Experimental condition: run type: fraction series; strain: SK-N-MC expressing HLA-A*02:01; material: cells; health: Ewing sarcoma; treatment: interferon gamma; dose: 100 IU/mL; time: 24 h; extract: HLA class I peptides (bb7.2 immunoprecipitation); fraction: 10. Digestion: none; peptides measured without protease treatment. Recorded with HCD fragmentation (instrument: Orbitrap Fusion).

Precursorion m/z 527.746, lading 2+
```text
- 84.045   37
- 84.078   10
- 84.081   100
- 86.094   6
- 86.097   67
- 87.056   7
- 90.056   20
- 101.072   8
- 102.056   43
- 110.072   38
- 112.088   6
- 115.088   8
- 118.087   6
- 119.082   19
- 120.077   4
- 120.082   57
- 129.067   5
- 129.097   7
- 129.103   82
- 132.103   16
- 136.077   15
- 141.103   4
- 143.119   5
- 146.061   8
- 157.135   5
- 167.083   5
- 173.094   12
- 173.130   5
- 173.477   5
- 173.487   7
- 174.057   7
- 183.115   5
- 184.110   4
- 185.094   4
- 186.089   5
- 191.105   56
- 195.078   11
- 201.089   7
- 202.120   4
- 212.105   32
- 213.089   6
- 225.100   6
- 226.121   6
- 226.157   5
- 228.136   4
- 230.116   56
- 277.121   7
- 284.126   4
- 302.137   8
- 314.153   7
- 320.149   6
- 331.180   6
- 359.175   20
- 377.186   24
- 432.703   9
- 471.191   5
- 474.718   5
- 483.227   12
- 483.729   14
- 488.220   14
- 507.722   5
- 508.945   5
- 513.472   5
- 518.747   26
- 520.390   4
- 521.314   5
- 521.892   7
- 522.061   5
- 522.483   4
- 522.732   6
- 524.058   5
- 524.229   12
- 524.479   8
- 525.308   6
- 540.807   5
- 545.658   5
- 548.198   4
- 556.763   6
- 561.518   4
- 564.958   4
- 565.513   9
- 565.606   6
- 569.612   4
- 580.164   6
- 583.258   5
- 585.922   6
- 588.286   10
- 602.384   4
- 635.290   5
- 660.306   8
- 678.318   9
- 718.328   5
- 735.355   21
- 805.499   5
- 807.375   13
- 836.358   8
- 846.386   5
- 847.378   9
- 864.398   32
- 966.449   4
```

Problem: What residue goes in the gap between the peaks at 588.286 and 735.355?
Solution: Gap 147.069: phenylalanine (F), residue mass 147.068.

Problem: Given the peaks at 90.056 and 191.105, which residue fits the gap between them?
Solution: The step is 101.049; threonine (T) has residue mass 101.048 and matches it.

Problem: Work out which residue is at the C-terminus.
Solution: Alanine [A].

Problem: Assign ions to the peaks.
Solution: [(84.045, "E-H2O immonium"), (87.056, "N immonium"), (90.056, "y1"), (101.072, "Q immonium"), (102.056, "E immonium"), (120.082, "F immonium"), (173.094, "y2-H2O"), (191.105, "y2"), (202.120, "a2"), (212.105, "b2-H2O"), (213.089, "b2-NH3"), (230.116, "b2"), (302.137, "y3-H2O"), (320.149, "y3"), (359.175, "b3-H2O"), (377.186, "b3"), (488.220, "internal-PNFE"), (518.747, "parent-H2O²⁺"), (588.286, "b5"), (660.306, "y6-H2O"), (678.318, "y6"), (718.328, "b6-NH3"), (735.355, "b6"), (807.375, "y7-H2O"), (846.386, "b7-H2O"), (847.378, "b7-NH3"), (864.398, "b7")]

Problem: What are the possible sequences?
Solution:
* TQFPNFETA | confident, 99%

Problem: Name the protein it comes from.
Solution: Lysine-specific demethylase PHF2 (PHF2, O75151), residues 361 to 369.

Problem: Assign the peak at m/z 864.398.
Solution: Ion b7 is the peak at m/z 864.398: the first 7 residues (TQFPNFE), charge 1+.

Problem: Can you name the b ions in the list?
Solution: b2, b3, b5, b6 and b7.